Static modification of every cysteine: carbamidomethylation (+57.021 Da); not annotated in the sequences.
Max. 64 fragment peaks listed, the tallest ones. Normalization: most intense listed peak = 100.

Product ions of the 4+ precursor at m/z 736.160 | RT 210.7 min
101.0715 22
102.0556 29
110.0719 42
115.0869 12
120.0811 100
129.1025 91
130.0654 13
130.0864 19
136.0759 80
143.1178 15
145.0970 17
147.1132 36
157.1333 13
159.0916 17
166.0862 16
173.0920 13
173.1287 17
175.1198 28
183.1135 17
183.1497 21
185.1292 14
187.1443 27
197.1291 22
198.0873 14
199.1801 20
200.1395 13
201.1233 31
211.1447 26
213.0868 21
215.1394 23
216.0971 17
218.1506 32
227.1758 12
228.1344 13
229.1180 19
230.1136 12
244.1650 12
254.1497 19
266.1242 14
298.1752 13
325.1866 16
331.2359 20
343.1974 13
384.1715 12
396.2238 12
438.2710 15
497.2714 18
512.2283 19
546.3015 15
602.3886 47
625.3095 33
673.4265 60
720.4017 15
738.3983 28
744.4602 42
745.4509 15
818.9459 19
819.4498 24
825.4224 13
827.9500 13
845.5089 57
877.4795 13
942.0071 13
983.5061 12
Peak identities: y1 147.1132; y2 218.1506; y3 331.2359; y6 602.3886; y7 673.4265; y8 744.4602; y9 845.5089; b3 384.1715; b4 512.2283; b5 625.3095; b6 738.3983; b7 825.4224; b12^2 720.4017; b14^2 827.9500; b15^2 877.4795; b16^2 942.0071; y1-H2O 129.1025; y1-NH3 130.0864; y2-H2O 200.1395; y2-NH3 201.1233; b2-CH4SO 183.1135; b14-H2O^2 818.9459; b14-NH3^2 819.4498; int. TA-CO 145.0970; int. IA-CO 157.1333; int. TA 173.0920; int. PL-CO 183.1497; int. IA 185.1292; int. TL-CO 187.1443; int. TL-H2O 197.1291; int. NT-H2O 198.0873; int. II-CO 199.1801; int. PL 211.1447; int. TL 215.1394; int. NT 216.0971; int. II 227.1758; int. LN 228.1344; int. VE 229.1180; int. AGT 230.1136; int. HQ 266.1242; int. AGTL 343.1974; int. PLLN 438.2710; imm(Q) 101.0715; imm(E) 102.0556; imm(H) 110.0719; imm(Y) 136.0759
First choice: VM(ox)HQIISKYPLLNTVETLTAAGTLIAK - 0.90
PTMs: oxidation on M2
Calculated mass: 2940.6358 Da
Matched intensity: 76%
From protein: Rho GTPase-activating protein 45 (ARHGAP45, Q92619)
Position in protein: 160-186
Neutral mass: 2940.611 Da

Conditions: Species: Homo sapiens. Sample details: material: peripheral blood mononuclear cells; treatment: inflammatory stimulation plus dexamethasone; extract: cytoplasmic proteins. Proteins were subjected to digestion with trypsin. Peptides were fragmented with HCD.